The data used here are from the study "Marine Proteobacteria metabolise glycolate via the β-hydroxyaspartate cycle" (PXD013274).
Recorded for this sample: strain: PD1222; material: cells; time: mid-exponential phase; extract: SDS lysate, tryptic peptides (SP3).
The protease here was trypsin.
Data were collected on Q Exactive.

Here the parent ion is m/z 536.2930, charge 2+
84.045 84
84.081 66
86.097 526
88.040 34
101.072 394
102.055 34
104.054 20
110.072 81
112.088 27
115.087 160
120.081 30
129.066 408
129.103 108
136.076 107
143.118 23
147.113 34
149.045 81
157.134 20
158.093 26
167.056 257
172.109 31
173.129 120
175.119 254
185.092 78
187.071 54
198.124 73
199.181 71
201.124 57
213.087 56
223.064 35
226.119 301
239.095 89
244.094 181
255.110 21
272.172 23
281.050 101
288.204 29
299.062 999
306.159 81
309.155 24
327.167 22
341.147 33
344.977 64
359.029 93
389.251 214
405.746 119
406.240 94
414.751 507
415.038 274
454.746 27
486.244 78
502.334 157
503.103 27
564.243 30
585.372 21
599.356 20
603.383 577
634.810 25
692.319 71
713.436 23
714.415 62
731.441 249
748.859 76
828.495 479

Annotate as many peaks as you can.
y1 +R	175.119
y2 +L	288.204
y3 +T	389.251
y4 +I	502.334
y5 +T	603.383
y6 +Q	731.441
y7 +P	828.495
y7++	414.751
b2 +GA	129.066
b3 +D	244.094
b4 +P	341.147
y1-NH3	158.093
y5-H2O	585.372
y6-H2O	713.436
y6-NH3	714.415
y7-H2O++	405.746
y7-NH3++	406.240
a2	101.072
internal-DP-CO	185.092
internal-AD	187.071
internal-PQ-CO	198.124
internal-DP	213.087
internal-PQ	226.119
internal-PQT-H2O	309.155
internal-PQT	327.167
imm(Q-NH3)	84.045
imm(L/I)	86.097
imm(D)	88.040
imm(R-NH3)	112.088

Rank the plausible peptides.
GADPQTITLR
P(correct): 99%
Alternatives: -

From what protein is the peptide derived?
Penicillin amidase (Pden_4002, A1B974), residues 370 to 379.